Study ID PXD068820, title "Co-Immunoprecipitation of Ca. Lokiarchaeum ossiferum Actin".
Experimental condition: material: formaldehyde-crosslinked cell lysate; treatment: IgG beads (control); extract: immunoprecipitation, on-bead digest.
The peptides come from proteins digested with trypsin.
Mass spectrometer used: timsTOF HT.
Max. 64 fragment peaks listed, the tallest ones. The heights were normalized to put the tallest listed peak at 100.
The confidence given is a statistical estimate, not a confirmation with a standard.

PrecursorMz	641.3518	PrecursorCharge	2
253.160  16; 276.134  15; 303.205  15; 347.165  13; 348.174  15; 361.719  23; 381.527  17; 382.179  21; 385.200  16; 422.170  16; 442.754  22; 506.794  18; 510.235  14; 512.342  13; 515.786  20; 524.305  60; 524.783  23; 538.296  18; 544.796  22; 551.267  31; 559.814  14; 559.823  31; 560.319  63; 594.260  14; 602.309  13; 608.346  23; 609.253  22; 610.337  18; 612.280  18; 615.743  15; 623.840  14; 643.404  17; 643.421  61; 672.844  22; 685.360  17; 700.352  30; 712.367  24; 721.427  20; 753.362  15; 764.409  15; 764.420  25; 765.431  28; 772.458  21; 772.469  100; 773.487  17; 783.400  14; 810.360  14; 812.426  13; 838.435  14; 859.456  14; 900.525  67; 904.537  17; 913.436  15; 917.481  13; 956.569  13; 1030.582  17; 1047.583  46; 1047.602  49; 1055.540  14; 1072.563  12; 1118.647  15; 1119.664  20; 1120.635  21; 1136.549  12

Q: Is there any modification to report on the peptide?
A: No, nothing to report.

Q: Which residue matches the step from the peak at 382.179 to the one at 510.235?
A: A residue mass of 128.059, that of glutamine (Q), matches the observed gap of 128.056.

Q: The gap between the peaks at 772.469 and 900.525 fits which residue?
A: gap=128.056; residue=glutamine (Q); residue mass=128.059

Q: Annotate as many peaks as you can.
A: y5+ (643.42), y6+ (772.47), y7+ (900.53), y8+ (1047.60), y8++ (524.31), y9+ (1118.65), y9++ (559.82), b3+ (382.18), b4+ (510.24), y8-NH3+ (1030.58), y8-NH3++ (515.79)

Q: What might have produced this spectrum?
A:
1. YAFQELNLRK 0.99